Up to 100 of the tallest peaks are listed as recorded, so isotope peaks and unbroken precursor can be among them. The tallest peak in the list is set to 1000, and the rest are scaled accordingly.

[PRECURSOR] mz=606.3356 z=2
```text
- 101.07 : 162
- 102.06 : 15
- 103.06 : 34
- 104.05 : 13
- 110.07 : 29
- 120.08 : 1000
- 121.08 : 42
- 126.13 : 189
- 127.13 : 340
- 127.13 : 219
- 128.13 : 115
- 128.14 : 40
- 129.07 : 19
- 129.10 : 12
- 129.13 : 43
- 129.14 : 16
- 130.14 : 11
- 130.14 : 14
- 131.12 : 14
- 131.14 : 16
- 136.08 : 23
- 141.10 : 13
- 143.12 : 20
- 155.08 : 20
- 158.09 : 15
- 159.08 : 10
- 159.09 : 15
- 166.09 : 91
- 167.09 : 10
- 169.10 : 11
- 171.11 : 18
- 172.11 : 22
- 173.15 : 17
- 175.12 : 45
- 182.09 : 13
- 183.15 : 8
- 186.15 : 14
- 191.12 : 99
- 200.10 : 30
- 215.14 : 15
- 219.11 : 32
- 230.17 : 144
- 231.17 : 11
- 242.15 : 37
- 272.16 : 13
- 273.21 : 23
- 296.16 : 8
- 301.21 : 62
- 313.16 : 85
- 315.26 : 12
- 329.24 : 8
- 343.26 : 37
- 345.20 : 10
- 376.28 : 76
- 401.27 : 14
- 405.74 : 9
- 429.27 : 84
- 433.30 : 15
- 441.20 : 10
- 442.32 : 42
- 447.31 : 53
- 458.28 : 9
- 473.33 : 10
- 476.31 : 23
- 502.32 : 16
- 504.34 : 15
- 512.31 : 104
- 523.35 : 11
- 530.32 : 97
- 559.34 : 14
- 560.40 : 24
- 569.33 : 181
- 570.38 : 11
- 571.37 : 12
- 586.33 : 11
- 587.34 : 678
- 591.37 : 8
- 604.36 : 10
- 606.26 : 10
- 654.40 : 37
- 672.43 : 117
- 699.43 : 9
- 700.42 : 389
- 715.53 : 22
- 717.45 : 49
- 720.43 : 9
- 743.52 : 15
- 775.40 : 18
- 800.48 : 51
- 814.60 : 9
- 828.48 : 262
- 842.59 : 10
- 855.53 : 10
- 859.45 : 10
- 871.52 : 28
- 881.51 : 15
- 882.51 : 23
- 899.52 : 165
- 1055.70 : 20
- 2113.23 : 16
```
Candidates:
* (+229.16)-AQTGLQAFF, 99%
Molecular formula: C54[13C]4H87N12[15N]O15
Monoisotopic mass: 1210.6549 Da
Species: Cupriavidus necator
Precursor neutral mass: 1210.657 Da
What each peak is:
120.08,immonium F
587.34,b4
700.42,b5
127.13,tag reporter
828.48,b6
127.13,tag reporter
126.13,tag reporter
569.33,b4-H2O
899.52,b7
101.07,immonium Q
230.17,intact tag
672.43,a5
128.13,tag reporter
512.31,b3-H2O
191.12,internal AF-CO
530.32,b3
166.09,y1
313.16,y2
429.27,b2
301.21,b1
800.48,a6
129.13,tag reporter
121.08,immonium F M+1
128.14,tag reporter
242.15,internal LQ
219.11,internal AF
200.10,internal QA
871.52,a7
273.21,a1
172.11,internal QA-CO
143.12,internal GL-CO
171.11,internal GL
129.14,tag reporter
502.32,a3
131.14,tag reporter
881.51,b7-H2O
130.14,tag reporter
401.27,a2
559.34,a4
272.16,internal TGL
130.14,tag reporter
231.17,intact tag M+1
159.08,internal TG

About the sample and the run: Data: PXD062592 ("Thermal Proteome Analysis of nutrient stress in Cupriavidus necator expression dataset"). Organism: Cupriavidus necator H16. Recorded for this sample: strain: H16; material: cells. Digestion: trypsin. The mass spectrometer was Q Exactive. Note that fragments of known charge are reported as if singly charged.